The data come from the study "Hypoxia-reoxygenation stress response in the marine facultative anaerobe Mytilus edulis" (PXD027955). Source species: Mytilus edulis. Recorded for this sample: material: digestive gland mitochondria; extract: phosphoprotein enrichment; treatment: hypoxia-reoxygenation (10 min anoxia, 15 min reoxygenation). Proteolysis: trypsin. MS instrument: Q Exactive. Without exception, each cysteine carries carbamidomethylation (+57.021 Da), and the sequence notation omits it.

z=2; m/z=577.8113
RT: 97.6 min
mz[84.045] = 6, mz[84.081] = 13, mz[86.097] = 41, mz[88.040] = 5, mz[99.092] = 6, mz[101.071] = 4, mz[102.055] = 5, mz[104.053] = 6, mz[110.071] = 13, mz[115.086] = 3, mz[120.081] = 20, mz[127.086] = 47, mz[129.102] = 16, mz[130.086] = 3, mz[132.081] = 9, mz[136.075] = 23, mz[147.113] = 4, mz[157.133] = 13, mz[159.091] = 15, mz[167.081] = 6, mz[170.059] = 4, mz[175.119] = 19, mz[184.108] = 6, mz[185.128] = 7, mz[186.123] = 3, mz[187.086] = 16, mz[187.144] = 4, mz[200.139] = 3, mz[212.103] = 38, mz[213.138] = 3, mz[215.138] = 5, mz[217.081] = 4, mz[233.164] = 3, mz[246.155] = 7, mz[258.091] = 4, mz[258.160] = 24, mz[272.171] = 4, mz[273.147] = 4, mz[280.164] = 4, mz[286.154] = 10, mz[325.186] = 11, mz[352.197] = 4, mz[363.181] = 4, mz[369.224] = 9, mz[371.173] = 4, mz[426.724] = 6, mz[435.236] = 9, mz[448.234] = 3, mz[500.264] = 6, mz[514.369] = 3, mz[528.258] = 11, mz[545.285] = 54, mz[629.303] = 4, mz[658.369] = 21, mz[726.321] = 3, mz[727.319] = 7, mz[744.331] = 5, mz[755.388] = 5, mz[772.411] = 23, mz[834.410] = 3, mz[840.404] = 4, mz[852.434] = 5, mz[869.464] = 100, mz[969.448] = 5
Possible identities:
1. VWPNLPCLR: firm, 99%
Chemical formula: C53H83N15O12S
Monoisotopic mass: 1153.6066 Da
Precursor error: +1.2 ppm
Share of listed intensity explained: 56%
Bond coverage: 6 of 8
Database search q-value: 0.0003
Protein match: long-chain-fatty-acid--CoA ligase (MEDL_51885, A0A8S3UBC2)
Location: 447-455
Protein's organism: Mytilus edulis
Interpreted peaks: 86.10 immonium L/I; 159.09 immonium W; 175.12 y1; 184.11 int(PN-CO); 212.10 int(PN); 258.09 int(PC); 258.16 a2; 273.15 y4++; 286.15 b2; 325.19 int(PNL); 371.17 int(LPC); 426.72 y7-NH3++; 435.24 y7++; 448.23 y3; 528.26 y4-NH3; 545.29 y4; 658.37 y5; 755.39 y6-NH3; 772.41 y6; 852.43 y7-NH3; 869.46 y7